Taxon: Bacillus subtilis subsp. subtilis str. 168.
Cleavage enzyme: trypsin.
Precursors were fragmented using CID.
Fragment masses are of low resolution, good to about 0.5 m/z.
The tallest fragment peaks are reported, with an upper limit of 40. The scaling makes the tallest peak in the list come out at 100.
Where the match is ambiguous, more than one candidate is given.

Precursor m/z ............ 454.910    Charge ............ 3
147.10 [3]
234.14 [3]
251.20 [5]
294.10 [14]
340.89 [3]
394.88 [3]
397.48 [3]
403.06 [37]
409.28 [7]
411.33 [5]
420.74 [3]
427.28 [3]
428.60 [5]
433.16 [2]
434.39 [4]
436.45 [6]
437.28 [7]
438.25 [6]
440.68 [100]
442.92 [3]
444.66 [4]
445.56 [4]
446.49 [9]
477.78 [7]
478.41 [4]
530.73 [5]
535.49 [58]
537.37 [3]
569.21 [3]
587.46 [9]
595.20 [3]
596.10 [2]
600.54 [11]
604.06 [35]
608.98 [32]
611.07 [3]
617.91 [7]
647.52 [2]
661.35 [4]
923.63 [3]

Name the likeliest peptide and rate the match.
[+43.0058]-LHYIIRDFDK, fairly high

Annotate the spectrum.
y8++ 535.49
y9+++ 403.06
y9++ 604.06
b9++ 608.98
b2+ 294.10
b7++ 477.78
y3+ 409.28
y1+ 147.10
y5++ 340.89

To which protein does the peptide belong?
Peptidase T (pepT, P55179), residues 278 to 287.

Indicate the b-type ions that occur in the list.
b2, b7 and b9.